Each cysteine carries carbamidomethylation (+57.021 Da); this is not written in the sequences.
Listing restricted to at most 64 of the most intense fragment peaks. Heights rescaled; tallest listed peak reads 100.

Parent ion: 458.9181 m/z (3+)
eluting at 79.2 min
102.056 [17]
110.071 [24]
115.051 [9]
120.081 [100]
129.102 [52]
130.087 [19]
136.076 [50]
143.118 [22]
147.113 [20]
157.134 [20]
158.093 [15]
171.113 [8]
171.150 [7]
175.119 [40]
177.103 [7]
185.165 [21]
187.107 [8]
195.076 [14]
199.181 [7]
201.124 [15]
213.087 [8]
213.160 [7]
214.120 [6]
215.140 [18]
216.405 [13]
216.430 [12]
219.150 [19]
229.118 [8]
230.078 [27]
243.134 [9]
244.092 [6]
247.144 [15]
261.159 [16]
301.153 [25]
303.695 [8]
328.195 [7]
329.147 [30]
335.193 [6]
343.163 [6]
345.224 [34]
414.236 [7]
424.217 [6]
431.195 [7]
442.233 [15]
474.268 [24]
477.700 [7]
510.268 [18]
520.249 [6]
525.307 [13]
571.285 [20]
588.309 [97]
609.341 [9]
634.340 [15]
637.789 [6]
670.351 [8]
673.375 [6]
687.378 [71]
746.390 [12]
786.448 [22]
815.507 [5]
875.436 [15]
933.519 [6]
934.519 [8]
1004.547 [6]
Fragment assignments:
102.06	immonium E
115.05	b2
120.08	immonium F
143.12	GL-CO internal
158.09	y1-NH3
171.11	GL internal
175.12	y1
185.17	VI-CO internal
213.16	VI internal
214.12	VN internal
219.15	FV-CO internal
230.08	b3
244.09	NE internal
247.14	FV internal
261.16	IF internal
301.15	a4
328.20	y3-NH3
329.15	b4
335.19	y6-H2O++
343.16	VNE internal
345.22	y3
414.24	a5
424.22	b5-H2O
442.23	b5
474.27	y4
571.29	b6-H2O
588.31	y5
670.35	b7-H2O
687.38	y6
786.45	y7
933.52	y8
Interpretation: GGDVIFVVNEGLR
Estimated confidence: very strong
Close rivals: none
Modified residues: none
Theoretical neutral mass: 1373.7303 Da
Precursor error: +1.6 ppm
Share of listed intensity explained: 61%
Organism: Streptococcus mutans
Measured neutral mass: 1373.732 Da
Order taken from the database: G11-L12

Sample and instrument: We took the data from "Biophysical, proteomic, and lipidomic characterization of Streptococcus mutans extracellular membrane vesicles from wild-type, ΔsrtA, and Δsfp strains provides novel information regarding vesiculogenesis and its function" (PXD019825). The origin of the sample is Streptococcus mutans serotype C. Sample conditions: material: cytoplasmic membrane; medium: Terleckyj defined medium; genotype: srtA deletion. Digest: trypsin. The peptides were measured on Q Exactive HF.